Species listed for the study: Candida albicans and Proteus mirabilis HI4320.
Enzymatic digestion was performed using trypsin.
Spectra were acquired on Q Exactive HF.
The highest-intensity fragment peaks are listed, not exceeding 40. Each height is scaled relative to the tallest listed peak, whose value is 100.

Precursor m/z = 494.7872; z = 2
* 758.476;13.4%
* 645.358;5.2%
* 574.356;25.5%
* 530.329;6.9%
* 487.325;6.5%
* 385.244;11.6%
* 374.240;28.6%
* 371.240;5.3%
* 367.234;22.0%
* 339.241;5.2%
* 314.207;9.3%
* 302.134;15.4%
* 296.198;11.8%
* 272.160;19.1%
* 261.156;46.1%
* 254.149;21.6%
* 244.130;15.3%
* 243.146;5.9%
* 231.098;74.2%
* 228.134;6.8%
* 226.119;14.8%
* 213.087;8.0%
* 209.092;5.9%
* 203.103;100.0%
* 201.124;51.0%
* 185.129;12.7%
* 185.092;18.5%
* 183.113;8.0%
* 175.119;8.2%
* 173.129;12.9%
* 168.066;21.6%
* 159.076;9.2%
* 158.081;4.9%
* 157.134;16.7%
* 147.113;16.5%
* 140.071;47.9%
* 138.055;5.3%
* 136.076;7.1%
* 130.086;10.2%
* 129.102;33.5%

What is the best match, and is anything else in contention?
TEAISLINK (confidence 0.99)

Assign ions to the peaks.
129.102  y1-H2O
130.086  y1-NH3
147.113  y1
157.134  AI-CO internal
173.129  IS-CO internal
183.113  IS-H2O internal
185.129  AI internal
201.124  IS internal
203.103  a2
213.087  b2-H2O
228.134  IN internal
231.098  b2
243.146  y2-H2O
244.130  y2-NH3
254.149  AIS-H2O internal
261.156  y2
272.160  AIS internal
296.198  ISL-H2O internal
302.134  b3
314.207  ISL internal
374.240  y3
385.244  AISL internal
487.325  y4
574.356  y5
758.476  y7

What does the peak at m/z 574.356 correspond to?
The peak at m/z 574.356 is the ion y5, which here means the last 5 residues (SLINK), charge 1+.

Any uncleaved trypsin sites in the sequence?
The peptide contains none.

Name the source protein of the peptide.
Rhodanese-like protein (PMI3182, B4F138, Proteus mirabilis), residues 44 to 52.

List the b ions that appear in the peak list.
b2 and b3.